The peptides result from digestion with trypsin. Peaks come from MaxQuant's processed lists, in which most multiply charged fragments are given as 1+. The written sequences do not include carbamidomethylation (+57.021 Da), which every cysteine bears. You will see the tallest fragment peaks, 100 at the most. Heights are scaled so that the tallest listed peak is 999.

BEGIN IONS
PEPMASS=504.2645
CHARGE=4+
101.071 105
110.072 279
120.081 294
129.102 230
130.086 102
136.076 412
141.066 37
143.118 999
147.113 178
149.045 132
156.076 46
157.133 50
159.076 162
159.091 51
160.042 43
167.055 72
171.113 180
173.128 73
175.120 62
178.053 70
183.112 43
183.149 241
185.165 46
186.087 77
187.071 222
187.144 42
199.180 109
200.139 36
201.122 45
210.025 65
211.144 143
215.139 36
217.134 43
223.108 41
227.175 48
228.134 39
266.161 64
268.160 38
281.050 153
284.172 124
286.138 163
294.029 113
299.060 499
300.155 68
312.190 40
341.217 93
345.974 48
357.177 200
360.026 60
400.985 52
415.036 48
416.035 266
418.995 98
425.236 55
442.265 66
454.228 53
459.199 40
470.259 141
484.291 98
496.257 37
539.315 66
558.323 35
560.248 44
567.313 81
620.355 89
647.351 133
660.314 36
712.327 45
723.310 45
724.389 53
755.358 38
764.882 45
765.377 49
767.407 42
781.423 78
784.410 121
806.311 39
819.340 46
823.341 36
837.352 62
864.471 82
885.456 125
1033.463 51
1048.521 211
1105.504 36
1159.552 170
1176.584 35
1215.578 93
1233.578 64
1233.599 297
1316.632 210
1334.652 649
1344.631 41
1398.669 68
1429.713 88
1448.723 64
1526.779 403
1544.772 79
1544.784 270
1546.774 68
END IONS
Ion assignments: 101.071 [immonium Q], 110.072 [immonium H], 129.102 [y1-H2O], 130.086 [y1-NH3], 136.076 [immonium Y], 141.066 [int TG-H2O], 143.118 [a2], 147.113 [y1], 159.076 [int TG], 171.113 [b2], 173.128 [int SL-CO], 183.112 [int SL-H2O], 183.149 [int LP-CO], 186.087 [int GQ], 187.071 [int DA], 187.144 [int LT-CO], 201.122 [int SL], 211.144 [int LP], 215.139 [int LT], 266.161 [y2-H2O], 284.172 [y2], 286.138 [b3], 300.155 [int IDA], 312.190 [int PLT], 357.177 [b4], 442.265 [a5], 470.259 [b5], 484.291 [y4], 539.315 [a6], 567.313 [b6], 647.351 [y5], 784.410 [y6], 885.456 [y7], 1048.521 [y8], 1159.552 [y9-NH3], 1176.584 [y9], 1233.599 [y10], 1316.632 [y11-H2O], 1334.652 [y11], 1429.713 [y12-H2O], 1526.779 [y13-H2O], 1544.784 [y13]
Proposed sequence: GIDALPLTGQYTHYSLHK
ID confidence: almost certain
Mods: none
Formula: C92H140N24O27
Theoretical neutral mass: 2013.0320 Da
Error: -1.5 ppm
Explained intensity: 63%
Observed mass: 2013.029 Da